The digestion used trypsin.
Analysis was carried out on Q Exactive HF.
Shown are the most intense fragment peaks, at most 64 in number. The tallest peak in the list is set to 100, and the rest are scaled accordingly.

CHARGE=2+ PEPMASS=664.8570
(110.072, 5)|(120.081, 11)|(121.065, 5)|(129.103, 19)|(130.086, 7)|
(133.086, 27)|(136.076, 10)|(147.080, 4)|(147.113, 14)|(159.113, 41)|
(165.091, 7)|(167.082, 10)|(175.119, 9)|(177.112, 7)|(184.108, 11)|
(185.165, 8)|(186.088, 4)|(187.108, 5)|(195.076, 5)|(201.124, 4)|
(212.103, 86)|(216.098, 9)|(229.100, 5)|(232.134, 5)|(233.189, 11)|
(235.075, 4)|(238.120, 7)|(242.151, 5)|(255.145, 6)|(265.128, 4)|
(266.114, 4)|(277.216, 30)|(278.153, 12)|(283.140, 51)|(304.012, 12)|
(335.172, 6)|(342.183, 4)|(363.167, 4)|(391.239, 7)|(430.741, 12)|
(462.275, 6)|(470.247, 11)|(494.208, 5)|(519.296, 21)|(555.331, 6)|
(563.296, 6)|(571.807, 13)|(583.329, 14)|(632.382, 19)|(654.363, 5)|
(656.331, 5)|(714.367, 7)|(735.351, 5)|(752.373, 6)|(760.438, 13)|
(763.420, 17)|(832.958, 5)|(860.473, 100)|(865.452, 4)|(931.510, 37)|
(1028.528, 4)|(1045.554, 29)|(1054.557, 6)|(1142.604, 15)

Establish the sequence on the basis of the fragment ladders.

Precursor m/z = 664.8570, charge = 2+, neutral mass = 1327.699 Da.

In the y series, reading runs from the C-terminus and begins at water plus a proton (19.018):
y1 147.113: +128.095 = K
y2 278.153: +131.040 = M
y3 391.239: +113.086 = L/I
y4 462.275: +71.036 = A
y5 519.296: +57.021 = G
y6 632.382: +113.086 = L/I
y7 763.420: +131.038 = M
y8 860.473: +97.053 = P
y9 931.510: +71.037 = A
y10 1045.554: +114.044 = N
y11 1142.604: +97.050 = P
From the last y ion up to MH+: 186.10 = a gap consistent with S + V

Partial sequence: <gap 186.10>PNAPMLGALMK. Each L may be isoleucine.

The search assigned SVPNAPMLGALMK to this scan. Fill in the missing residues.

The gap of 186.10 is SV, calculated 186.100.
Whole peptide: calculated 1327.699 Da, measured 1327.699.

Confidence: 99%
Annotated peaks: [(129.103, "y(1)-H2O"), (130.086, "y(1)-NH3"), (147.113, "y(1)"), (159.113, "a(2)"), (184.108, "PN-CO internal"), (186.088, "NA internal"), (187.108, "b(2)"), (212.103, "PN internal"), (229.100, "PM internal"), (242.151, "LGA internal"), (278.153, "y(2)"), (283.140, "PNA internal"), (342.183, "PML internal"), (391.239, "y(3)"), (430.741, "y(8)++"), (462.275, "y(4)"), (519.296, "y(5)"), (563.296, "y(11)-NH3++"), (571.807, "y(11)++"), (583.329, "PMLGAL internal"), (632.382, "y(6)"), (763.420, "y(7)"), (860.473, "y(8)"), (931.510, "y(9)"), (1028.528, "y(10)-NH3"), (1045.554, "y(10)"), (1142.604, "y(11)")]